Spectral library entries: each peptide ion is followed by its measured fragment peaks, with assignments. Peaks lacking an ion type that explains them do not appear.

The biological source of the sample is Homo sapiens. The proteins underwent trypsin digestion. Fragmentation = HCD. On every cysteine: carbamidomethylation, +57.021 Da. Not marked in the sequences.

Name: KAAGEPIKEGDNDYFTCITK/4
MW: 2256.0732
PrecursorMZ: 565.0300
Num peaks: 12
200.14 11 b2
248.16 30 y2
328.20 12 b4
361.24 13 y3
409.15 10 internal FTC
457.24 60 b5
521.28 34 y4
554.29 10 b6
622.32 93 y5
663.32 12 b13++
769.39 100 y6
932.45 47 y7
Certainty: 0.90

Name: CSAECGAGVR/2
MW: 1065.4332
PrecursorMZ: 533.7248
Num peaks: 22
102.06 9 E immonium
129.07 20 internal GA
133.04 74 a1
158.09 10 y1-NH3
175.12 59 y1
201.09 9 internal AE
220.08 70 a2
230.06 21 b2-H2O
248.07 64 b2
301.10 43 b3-H2O
319.11 47 b3
331.21 23 y3
402.25 13 y4
448.15 12 b4
459.27 43 y5
524.72 10 precursor-H2O++
525.22 10 precursor-NH3++
619.30 100 y6
730.33 13 y7-H2O
748.34 71 y7
819.38 100 y8
906.41 35 y9
Certainty: 0.99